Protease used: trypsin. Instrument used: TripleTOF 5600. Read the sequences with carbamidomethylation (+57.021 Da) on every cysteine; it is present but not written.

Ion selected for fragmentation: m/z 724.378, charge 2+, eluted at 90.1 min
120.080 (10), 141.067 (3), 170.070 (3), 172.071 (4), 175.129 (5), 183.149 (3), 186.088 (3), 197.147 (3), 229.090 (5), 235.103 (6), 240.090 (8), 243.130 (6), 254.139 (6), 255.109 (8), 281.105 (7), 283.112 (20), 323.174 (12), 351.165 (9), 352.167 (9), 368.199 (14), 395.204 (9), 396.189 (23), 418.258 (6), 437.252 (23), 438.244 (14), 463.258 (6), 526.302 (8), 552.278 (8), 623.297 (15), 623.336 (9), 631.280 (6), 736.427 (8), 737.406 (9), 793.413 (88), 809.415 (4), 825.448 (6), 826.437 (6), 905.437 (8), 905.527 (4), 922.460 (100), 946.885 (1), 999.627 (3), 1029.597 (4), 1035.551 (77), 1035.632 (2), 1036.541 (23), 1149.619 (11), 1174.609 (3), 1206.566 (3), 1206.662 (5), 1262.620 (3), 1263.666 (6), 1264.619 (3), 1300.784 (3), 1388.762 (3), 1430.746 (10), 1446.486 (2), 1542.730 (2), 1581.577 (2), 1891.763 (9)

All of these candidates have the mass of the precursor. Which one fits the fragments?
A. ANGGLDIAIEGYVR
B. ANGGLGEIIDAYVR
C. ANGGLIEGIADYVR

C; ANGGLIEGIADYVR.

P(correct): 99%
Peak assignments: y3 at 437.252; y4 at 552.278; y7 at 793.413; y8 at 922.460; y9 at 1035.551; b2 at 186.088; b6 at 526.302; b9 at 825.448; y8-NH3 at 905.437; y12-NH3^2 at 623.336; b5-H2O at 395.204; b5-NH3 at 396.189; internal-NG at 172.071